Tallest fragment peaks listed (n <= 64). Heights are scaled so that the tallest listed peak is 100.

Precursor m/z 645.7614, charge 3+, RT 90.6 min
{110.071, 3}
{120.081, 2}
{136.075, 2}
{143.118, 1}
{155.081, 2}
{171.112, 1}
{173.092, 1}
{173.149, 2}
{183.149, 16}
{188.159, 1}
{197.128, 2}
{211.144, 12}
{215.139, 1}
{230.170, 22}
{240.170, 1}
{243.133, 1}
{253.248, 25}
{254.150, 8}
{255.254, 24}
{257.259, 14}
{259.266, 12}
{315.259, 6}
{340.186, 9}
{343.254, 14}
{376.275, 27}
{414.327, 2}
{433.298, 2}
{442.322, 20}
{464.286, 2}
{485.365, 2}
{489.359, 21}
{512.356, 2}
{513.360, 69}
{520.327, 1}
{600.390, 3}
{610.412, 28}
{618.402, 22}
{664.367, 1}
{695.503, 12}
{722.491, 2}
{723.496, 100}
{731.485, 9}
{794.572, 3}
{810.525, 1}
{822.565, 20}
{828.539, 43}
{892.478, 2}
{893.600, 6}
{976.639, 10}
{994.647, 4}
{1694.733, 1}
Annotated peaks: 143.118 internal-VA-CO, 155.081 internal-AT-H2O, 171.112 internal-VA, 173.092 internal-AT, 183.149 internal-PL-CO, 197.128 internal-TL-H2O, 211.144 internal-PL, 215.139 internal-TL, 230.170 cleaved tag, 243.133 internal-LE, 315.259 a1, 340.186 internal-PLE, 343.254 b1, 376.275 y1, 414.327 a2, 442.322 b2, 485.365 a3, 489.359 y2, 513.360 b3, 600.390 y3-H2O, 610.412 b4, 618.402 y3, 695.503 a5, 723.496 b5, 731.485 y4, 794.572 a6, 810.525 y5-H2O, 822.565 b6, 828.539 y5, 893.600 b7, 976.639 b8-H2O, 994.647 b8
Top candidate: [+229.1629]-IVAPLVATLPLEIK[+229.1629] (99%)
PTMs: a TMT 6/10/11-plex tag on the N-terminus and a TMT 6/10/11-plex tag on K14
Precursor mass error: +2.0 ppm
Explained intensity: 82%
Source protein: ATP citrate synthase (KIW84_023126, A0A9D4YG27)
Position in protein: 162-175
Species: Pisum sativum
Neutral mass: 1934.262 Da
Residues the ladder does not order: none

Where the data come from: The sample analysed here came from Lathyrus oleraceus subsp. oleraceus. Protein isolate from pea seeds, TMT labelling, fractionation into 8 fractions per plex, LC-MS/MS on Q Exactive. Sample conditions: material: seed protein isolate. Protease used: trypsin. The spectra were recorded on Q Exactive.